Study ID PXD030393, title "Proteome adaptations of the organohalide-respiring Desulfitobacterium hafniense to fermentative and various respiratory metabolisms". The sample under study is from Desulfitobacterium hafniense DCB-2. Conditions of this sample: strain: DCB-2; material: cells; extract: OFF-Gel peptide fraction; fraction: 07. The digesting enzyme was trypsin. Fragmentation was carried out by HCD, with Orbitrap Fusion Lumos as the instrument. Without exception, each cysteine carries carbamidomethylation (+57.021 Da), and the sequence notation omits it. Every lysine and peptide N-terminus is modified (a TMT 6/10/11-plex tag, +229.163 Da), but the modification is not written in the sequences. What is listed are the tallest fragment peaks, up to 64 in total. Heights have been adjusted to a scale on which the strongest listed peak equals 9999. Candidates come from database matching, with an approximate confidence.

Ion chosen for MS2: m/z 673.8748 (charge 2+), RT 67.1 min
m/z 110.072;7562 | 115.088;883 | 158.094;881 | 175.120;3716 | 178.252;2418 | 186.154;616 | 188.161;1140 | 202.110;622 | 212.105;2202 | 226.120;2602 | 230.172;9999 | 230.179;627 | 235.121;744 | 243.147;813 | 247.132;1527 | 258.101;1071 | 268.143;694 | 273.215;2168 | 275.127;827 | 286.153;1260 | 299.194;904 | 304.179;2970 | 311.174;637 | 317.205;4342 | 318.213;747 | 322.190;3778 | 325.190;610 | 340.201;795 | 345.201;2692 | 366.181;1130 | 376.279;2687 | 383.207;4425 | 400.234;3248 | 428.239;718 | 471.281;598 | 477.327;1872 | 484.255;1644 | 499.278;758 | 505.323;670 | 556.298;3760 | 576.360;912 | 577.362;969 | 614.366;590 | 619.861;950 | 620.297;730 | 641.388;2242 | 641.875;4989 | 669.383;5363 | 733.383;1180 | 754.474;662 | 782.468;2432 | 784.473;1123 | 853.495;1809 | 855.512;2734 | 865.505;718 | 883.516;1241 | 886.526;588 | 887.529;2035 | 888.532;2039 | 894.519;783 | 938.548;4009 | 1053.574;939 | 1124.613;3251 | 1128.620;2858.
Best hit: DM(+15.99)AGLLTPQR
Conf.: 0.99
Other contenders: nothing close
Formula: C54[13C]4H100N15[15N]O18S
Monoisotopic mass: 1345.7227 Da
Share of listed intensity explained: 49%
Bonds covered: 7 of 9
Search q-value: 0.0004
Stretches of unproven order: L6-T7, P8-Q9
Peak identities: {"y1": 175.120, "y3": 400.234, "y5": 614.366, "y7": 784.473, "y8": 855.512, "b1": 345.201, "b4": 620.297, "b5": 733.383, "y1-NH3": 158.094, "y2-NH3": 286.153, "y3-NH3": 383.207, "y4-NH3": 484.255, "y9-CH4SO": 938.548, "b2-CH4SO": 428.239, "b3-CH4SO": 499.278, "b4-CH4SO": 556.298, "b5-CH4SO": 669.383, "b6-CH4SO": 782.468, "b7-CH4SO": 883.516, "a1": 317.205, "p-CH4SO++": 641.875, "cleaved tag": 230.172}